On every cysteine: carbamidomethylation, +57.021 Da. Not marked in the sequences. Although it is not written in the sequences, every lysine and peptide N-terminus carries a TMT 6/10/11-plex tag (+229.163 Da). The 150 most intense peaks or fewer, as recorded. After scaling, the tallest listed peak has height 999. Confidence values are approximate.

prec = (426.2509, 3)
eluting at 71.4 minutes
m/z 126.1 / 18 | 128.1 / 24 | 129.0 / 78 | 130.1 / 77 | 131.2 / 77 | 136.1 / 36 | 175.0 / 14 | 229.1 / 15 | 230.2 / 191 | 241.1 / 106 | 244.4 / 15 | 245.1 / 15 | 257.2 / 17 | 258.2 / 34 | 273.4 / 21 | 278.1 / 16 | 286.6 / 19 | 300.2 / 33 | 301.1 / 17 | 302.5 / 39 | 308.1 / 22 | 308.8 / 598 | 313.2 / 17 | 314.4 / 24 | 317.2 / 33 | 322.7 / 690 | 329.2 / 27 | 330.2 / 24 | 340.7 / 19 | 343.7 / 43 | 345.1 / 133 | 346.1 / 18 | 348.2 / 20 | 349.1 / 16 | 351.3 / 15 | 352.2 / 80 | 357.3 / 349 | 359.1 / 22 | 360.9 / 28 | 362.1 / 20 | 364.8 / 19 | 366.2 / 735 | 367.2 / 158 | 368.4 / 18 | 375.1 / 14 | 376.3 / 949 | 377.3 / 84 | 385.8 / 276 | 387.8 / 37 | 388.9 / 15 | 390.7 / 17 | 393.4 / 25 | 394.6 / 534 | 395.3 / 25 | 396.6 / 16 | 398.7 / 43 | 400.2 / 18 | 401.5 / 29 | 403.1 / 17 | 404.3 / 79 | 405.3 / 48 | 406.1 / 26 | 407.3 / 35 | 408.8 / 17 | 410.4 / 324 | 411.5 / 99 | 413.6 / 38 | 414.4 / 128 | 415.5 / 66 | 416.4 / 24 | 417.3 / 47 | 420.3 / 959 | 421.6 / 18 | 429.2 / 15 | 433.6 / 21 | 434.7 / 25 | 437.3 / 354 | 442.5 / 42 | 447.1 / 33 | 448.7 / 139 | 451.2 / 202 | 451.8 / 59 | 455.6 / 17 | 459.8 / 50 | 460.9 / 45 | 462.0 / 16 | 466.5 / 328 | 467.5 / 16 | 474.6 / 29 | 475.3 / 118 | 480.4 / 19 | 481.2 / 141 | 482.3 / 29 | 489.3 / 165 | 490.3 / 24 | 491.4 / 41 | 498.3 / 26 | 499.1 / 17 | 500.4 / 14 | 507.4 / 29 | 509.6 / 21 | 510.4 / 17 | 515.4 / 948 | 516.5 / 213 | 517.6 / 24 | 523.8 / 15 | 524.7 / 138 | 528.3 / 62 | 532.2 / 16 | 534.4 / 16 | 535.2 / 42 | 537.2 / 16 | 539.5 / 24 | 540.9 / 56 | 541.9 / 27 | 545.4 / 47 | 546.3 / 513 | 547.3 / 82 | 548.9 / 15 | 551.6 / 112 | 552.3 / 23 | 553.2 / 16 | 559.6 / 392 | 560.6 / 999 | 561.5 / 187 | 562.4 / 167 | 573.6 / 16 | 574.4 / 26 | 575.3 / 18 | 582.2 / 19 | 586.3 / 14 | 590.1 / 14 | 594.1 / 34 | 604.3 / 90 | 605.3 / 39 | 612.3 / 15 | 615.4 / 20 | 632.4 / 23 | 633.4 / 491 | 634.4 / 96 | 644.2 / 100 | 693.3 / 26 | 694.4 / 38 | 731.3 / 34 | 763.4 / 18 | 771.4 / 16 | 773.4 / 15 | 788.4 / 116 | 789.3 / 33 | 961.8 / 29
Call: HNYSGIK [0.99]
Modifications: only the fixed ones; Share of listed intensity explained: 44%; Bond coverage: 5 of 6; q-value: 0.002; Neutral mass: 1275.731 Da; Cleavage: one end was not made by the enzyme
Peak assignments:
| m/z | ion |
|---|---|
| 136.1 | imm. Y |
| 241.1 | b2^2 |
| 317.2 | y4^2 |
| 322.7 | b3^2 |
| 357.3 | b4-18^2 |
| 366.2 | b4^2 |
| 376.3 | y1 |
| 377.3 | y1 iso1 |
| 385.8 | b5-18^2 |
| 394.6 | b5^2 |
| 398.7 | y5^2 |
| 420.3 | p-18^3 |
| 451.2 | b6^2 |
| 481.2 | b2 |
| 482.3 | b2 iso1 |
| 489.3 | y2 |
| 490.3 | y2 iso1 |
| 528.3 | y3-18 |
| 546.3 | y3 |
| 547.3 | y3 iso1 |
| 633.4 | y4 |
| 634.4 | y4 iso1 |
| 644.2 | b3 |
| 731.3 | b4 |
| 788.4 | b5 |
| 789.3 | b5 iso1 |

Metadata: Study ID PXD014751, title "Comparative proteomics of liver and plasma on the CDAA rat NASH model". The sample material stems from Rattus norvegicus. Conditions of this sample: strain: Han Wistar (RjHan:WI); time: 12 weeks on diet; diet: CDAA and CSAA animals mixed in one TMT plex. The protease here was trypsin. Instrument: Orbitrap Fusion Lumos, CID. Fragment tolerance: 0.5 m/z.